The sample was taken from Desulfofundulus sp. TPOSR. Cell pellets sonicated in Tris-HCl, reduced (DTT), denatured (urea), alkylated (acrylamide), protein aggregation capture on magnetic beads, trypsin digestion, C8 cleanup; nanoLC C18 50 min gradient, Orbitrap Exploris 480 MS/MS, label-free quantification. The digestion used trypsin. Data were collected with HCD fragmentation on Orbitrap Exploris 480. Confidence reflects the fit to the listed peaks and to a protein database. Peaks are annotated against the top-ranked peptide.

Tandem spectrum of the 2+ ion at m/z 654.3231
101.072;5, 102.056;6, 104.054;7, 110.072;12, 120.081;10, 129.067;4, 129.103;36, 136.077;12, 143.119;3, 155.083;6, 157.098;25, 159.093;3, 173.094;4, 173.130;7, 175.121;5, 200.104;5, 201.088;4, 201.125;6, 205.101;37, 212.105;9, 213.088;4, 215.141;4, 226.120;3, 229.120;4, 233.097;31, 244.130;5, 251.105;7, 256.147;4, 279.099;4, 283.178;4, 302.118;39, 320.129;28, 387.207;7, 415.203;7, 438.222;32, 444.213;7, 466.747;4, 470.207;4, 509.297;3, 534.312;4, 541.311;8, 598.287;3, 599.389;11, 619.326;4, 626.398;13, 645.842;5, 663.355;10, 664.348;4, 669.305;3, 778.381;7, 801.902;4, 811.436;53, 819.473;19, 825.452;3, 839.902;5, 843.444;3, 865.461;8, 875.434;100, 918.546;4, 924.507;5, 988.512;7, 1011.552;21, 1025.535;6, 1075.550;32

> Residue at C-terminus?
That is arginine (R).

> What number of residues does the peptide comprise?
Number of residues: 11.

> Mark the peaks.
175.121	y1 +R
534.312	y4 +LM[Oxidation]V
663.355	y5 +E
778.381	y6 +D
875.434	y7 +P
438.222	y7²⁺
988.512	y8 +L
1075.550	y9 +S
233.097	b2 +TM
320.129	b3 +S
811.436	y7-CH4SO
1011.552	y9-CH4SO
302.118	b3-H2O
415.203	b4-H2O
205.101	a2
173.130	int SL-CO
201.125	int SL
213.088	int PD
102.056	Imm-E
104.054	Imm-M

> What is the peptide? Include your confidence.
1. TMSLPDELM[Oxidation]VR 99%

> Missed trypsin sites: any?
None were missed.

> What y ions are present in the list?
y1, y4, y5, y6, y7, y8 and y9.

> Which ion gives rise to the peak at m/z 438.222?
The ion y7²⁺ accounts for m/z 438.222: the last 7 residues (PDELMVR), charge 2+.

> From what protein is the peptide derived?
Tyrosine--tRNA ligase (tyrS, A0A1M6F513, Desulfofundulus thermosubterraneus), residues 252 to 262.